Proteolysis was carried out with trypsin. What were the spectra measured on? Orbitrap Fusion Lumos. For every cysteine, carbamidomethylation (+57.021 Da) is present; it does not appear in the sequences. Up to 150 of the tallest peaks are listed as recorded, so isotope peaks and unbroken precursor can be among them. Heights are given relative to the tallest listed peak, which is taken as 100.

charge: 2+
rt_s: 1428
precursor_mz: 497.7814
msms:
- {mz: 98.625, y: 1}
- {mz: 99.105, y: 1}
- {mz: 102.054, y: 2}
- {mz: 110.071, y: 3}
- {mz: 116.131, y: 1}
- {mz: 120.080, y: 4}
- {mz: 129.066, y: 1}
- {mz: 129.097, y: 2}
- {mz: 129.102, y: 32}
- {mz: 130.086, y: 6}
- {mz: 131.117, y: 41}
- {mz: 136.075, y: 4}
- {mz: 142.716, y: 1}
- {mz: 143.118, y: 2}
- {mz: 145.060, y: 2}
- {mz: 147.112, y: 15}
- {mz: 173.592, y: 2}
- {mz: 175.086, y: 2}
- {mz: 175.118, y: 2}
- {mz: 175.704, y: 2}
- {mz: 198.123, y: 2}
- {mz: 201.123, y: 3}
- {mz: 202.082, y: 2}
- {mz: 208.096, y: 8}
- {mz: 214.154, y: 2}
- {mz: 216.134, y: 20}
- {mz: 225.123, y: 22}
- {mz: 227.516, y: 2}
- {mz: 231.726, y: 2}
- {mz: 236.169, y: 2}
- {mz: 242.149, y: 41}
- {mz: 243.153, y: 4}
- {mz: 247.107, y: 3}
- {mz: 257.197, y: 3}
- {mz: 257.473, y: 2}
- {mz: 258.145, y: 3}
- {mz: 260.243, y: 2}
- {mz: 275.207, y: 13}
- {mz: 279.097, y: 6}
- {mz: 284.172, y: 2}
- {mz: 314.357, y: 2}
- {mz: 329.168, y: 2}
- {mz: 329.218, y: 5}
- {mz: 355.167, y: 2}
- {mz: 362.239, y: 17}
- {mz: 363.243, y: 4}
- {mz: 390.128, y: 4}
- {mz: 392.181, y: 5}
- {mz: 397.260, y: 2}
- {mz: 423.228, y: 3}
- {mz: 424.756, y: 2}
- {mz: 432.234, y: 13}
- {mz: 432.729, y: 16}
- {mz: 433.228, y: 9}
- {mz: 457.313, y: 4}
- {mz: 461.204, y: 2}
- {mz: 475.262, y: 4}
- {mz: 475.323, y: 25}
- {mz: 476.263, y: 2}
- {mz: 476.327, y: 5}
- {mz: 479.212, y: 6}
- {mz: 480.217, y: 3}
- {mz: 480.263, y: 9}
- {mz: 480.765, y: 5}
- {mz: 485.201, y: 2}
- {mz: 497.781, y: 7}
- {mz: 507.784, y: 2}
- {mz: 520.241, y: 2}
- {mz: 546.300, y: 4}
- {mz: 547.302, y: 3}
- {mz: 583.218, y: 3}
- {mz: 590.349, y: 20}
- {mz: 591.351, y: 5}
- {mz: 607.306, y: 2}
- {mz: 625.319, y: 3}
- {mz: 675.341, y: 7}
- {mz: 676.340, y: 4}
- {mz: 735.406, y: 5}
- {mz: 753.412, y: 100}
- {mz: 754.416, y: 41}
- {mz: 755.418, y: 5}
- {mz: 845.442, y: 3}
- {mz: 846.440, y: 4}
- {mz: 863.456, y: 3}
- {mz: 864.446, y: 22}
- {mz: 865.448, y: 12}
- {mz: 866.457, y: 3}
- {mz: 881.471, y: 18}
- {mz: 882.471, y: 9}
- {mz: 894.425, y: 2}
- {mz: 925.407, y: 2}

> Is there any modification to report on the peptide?
No.

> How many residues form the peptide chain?
8 residues long.

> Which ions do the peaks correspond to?
ion	m/z
y1 +K	147.112
y2 +K	275.207
y3 +S	362.239
y4 +L	475.323
y5 +D	590.349
y6 +Y	753.412
y7 +Q	881.471
b2 +LQ	242.149
b4 +YD	520.241
y1-H2O	129.102
y1-NH3	130.086
y2-H2O	257.197
y4-H2O	457.313
y6-H2O	735.406
y7-H2O	863.456
y7-NH3	864.446
y7-H2O++	432.234
y7-NH3++	432.729
b2-NH3	225.123
a2	214.154
parent++	497.781
internal SK-H2O	198.123
internal LS	201.123
internal SK	216.134
internal YD	279.097
internal LSK	329.218
internal YDL	392.181
internal YDLS	479.212
Y immonium	136.075
b2 isotope	243.153
y3 isotope	363.243
y7-NH3++ isotope	433.228
y4 isotope	476.327
internal YDLS isotope	480.217
y5 isotope	591.351
y6 isotope	754.416
y6 2nd isotope	755.418
y7-NH3 isotope	865.448
y7-NH3 2nd isotope	866.457
y7 isotope	882.471

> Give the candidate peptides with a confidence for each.
LQYDLSKK
Confidence in the match: 99%
Probable co-eluting peptide: FGIEAGKDR/2 at m/z 496.76, with y1 175.118, y4 475.262, y5 546.300, y6 675.341, y8 845.442